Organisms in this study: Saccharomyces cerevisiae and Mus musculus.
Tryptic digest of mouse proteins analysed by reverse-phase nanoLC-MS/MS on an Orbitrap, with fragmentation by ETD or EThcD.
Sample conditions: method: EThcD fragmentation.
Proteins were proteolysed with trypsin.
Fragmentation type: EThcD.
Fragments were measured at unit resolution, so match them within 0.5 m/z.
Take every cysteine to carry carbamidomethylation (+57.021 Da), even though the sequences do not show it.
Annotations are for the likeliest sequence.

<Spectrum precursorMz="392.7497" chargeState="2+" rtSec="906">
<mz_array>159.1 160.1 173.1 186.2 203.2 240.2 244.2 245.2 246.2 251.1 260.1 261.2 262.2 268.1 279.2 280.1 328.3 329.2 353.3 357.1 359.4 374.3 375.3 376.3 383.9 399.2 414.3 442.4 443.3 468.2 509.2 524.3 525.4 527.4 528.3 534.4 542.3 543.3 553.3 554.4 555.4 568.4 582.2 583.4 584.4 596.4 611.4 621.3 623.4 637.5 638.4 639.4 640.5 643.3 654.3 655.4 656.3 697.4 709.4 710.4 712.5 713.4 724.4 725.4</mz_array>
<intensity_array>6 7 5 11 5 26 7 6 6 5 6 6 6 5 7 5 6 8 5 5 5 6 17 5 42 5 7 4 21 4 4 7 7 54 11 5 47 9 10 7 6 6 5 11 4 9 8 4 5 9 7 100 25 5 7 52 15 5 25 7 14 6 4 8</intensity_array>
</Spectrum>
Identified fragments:
260.1 → y2+
359.4 → y3+
527.4 → y5+
244.2 → z2+
414.3 → z4+
639.4 → z6+
443.3 → c4+
542.3 → c5+
240.2 → b2-H2O+
621.3 → b6-NH3+
655.4 → y6+ or c6+
383.9 → parent-H2O++
Interpretation: EKPAVLK
Match probability: 0.98
PTMs: none
Molecular formula: C36H65N9O10
Monoisotopic mass: 783.4854 Da
Explained intensity: 48%
Bond coverage: 5 of 6
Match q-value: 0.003
Taxon: Mus musculus
Measured neutral mass: 783.485 Da
Order not shown by the fragments: L6-K7